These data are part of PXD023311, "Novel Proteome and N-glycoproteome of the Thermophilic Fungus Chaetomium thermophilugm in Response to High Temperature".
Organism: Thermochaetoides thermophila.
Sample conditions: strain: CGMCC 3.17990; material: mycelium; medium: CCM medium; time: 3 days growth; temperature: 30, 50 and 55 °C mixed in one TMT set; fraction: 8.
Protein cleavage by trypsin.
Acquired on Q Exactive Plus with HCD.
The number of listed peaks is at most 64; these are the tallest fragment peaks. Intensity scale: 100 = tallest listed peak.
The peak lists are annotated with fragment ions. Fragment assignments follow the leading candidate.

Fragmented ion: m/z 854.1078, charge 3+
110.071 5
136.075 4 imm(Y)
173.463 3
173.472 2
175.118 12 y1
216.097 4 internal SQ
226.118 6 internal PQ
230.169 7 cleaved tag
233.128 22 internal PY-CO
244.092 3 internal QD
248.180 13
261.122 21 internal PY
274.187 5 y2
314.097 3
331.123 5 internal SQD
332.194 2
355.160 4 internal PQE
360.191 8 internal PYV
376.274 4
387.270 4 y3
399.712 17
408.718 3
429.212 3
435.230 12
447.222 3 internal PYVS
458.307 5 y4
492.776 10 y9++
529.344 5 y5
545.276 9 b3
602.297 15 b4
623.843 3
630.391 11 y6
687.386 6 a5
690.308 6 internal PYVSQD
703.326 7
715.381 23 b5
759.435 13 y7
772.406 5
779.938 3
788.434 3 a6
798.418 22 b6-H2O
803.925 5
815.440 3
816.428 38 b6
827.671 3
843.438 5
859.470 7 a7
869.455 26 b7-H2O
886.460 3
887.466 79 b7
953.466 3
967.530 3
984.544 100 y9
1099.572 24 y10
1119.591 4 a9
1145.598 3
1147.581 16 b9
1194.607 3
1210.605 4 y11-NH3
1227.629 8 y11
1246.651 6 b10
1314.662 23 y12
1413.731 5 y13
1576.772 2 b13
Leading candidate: (+229.16)-DAEGLTAPYVSQDPQETAALVR, 0.99
Molecular formula: C108[13C]4H179N28[15N]O39 | Precursor error: -0.1 ppm | Explained intensity: 83% | Cleavages seen: 17 of 21 | Source protein: tRNA ligase (CTHT_0034810, G0S6G2) | Taxon: Chaetomium thermophilum | Neutral mass: 2559.302 Da | Order not shown by the fragments: D1-E3, P8-Y9, P14-Q15